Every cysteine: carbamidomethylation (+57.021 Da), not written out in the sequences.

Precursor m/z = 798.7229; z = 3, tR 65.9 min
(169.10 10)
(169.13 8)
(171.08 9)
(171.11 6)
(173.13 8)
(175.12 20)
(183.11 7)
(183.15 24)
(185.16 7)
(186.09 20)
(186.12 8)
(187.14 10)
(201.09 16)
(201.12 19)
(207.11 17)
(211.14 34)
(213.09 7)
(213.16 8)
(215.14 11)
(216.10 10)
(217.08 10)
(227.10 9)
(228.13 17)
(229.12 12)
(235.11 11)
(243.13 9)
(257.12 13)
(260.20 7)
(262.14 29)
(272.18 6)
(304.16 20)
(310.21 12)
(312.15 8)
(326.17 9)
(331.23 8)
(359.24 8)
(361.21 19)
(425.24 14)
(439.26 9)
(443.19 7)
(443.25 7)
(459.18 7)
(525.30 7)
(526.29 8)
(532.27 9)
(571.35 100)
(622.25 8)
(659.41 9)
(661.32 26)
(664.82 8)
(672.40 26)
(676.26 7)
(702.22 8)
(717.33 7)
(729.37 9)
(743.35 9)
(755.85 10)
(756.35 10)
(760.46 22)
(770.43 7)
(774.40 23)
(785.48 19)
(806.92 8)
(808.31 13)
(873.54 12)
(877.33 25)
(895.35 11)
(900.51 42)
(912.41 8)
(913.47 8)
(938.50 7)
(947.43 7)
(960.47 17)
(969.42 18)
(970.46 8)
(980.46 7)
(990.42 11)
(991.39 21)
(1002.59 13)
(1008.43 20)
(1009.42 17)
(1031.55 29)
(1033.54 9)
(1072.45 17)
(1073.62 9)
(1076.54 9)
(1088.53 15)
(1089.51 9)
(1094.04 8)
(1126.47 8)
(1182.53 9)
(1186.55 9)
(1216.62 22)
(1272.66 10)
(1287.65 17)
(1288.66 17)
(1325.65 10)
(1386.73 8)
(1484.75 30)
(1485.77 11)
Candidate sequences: {"YADNSAADSLVAGQMDLTPLVDK": 0.99}
Mods: none | Precursor mass error: +2.0 ppm | Explained intensity: 38% | Bonds covered: 14 of 22
Explained peaks:
571.35 → y5
900.51 → y8
1031.55 → y9
262.14 → y2
672.40 → y6
877.33 → b9-H2O
1216.62 → y11
1008.43 → b10
785.48 → y7
361.21 → y3
207.11 → a2
1288.66 → y12 isotope
228.13 → internal VAG
1287.65 → y12
425.24 → internal PLVD
257.12 → internal AGQ
808.31 → b8
310.21 → internal PLV
235.11 → b2
990.42 → b10-H2O
895.35 → b9
1386.73 → y13
622.25 → b6
913.47 → y18-H2O++
676.26 → b7-NH3
Likely also present: AALESVNVKPDALQWIEIDER [z=3] - y1 175.12, y2 304.16, y4 532.27, y5 661.32, y6 774.40, y8 1088.53, y10 1272.66, y12 1484.75

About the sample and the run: Digest: trypsin. Precursor fragmentation: HCD.